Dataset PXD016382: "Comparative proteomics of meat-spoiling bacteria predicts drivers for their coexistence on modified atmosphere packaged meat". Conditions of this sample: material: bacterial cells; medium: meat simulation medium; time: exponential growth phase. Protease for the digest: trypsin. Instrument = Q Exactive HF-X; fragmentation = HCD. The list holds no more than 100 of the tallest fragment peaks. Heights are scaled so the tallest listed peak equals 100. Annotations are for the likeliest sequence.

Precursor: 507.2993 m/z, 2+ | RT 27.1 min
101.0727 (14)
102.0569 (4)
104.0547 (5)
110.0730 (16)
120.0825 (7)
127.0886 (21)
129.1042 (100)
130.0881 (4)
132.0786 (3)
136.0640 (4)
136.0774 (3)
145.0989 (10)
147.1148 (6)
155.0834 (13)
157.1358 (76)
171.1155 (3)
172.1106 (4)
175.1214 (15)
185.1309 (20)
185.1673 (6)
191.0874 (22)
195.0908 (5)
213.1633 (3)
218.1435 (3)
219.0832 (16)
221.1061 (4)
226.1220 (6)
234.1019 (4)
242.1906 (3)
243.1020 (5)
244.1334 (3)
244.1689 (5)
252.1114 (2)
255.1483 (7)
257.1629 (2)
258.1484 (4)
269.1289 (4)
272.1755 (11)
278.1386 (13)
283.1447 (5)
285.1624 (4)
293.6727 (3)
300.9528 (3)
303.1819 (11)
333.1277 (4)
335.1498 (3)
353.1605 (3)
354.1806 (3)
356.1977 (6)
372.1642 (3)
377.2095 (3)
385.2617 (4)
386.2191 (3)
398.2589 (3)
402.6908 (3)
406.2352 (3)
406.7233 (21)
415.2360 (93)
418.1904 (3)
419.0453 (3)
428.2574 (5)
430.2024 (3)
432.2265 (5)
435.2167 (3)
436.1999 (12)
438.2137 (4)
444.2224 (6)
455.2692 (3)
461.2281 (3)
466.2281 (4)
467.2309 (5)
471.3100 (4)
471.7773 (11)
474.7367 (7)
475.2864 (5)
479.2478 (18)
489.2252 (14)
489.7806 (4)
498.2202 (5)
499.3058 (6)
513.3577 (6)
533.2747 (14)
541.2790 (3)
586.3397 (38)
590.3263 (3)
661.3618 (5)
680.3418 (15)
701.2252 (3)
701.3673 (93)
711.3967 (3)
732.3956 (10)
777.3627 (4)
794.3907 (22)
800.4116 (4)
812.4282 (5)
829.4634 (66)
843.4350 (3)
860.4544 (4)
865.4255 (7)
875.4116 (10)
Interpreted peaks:
a2 157.1358
y1 175.1214
b2 185.1309
int IK 242.1906
int KD 244.1334
y2-NH3 255.1483
b5 2+ 258.1484
y2 272.1755
y5-NH3 2+ 285.1624
y5 2+ 293.6727
y3 385.2617
y7-NH3 2+ 406.7233
y7 2+ 415.2360
b4 428.2574
int DSNL 430.2024
y8 2+ 471.7773
y4 499.3058
y5 586.3397
y6 701.3673
y7 829.4634
Interpretation: AIKDSNLPR - 99%
PTMs: none
Elemental formula: C43H76N14O14
Backbone bonds with an ion: 8 of 8
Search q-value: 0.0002
Order taken from the database: none
Probably mixed in: M[Oxidation]ANFTEQR, 2+, precursor 506.74. Ions: b2 219.0832, y2 303.1819, b3 333.1277, y3 432.2265, y4 533.2747, y5 680.3418, y6 794.3907, y7 865.4255